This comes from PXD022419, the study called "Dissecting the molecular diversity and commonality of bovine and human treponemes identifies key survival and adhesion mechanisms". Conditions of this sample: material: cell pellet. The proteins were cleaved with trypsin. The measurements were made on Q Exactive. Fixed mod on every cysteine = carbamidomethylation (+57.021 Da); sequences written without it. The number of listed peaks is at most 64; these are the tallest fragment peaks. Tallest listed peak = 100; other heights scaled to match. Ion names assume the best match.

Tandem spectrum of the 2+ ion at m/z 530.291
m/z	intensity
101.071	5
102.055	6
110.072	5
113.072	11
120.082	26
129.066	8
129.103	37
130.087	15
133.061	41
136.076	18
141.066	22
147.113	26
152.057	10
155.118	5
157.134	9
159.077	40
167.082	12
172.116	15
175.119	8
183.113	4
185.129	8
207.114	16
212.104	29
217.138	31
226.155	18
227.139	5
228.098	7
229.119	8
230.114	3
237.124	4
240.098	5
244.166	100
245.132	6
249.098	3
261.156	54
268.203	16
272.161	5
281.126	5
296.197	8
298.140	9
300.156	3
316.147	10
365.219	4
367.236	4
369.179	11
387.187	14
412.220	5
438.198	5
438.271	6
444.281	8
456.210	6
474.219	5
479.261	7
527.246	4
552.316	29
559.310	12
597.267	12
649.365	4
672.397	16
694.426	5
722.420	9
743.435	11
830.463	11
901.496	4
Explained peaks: 147.113 y(1); 244.166 y(2); 444.281 y(4); 559.310 y(5); 672.397 y(6); 743.435 y(7); 830.463 y(8); 901.496 y(9); 159.077 b(2); 230.114 b(3); 129.103 y(1)-18; 130.087 y(1)-17; 226.155 y(2)-18; 227.139 y(2)-17; 141.066 b(2)-18; 212.104 b(3)-18; 272.161 SAL internal; 300.156 ALD internal; 387.187 SALD internal
Sequence: ASASALDSIPK (confidence 99%)
PTMs: none; Calculated monoisotopic mass: 1058.5608 Da; Matched intensity: 44%; Backbone bonds with an ion: 8 of 10; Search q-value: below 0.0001; Observed mass: 1058.567 Da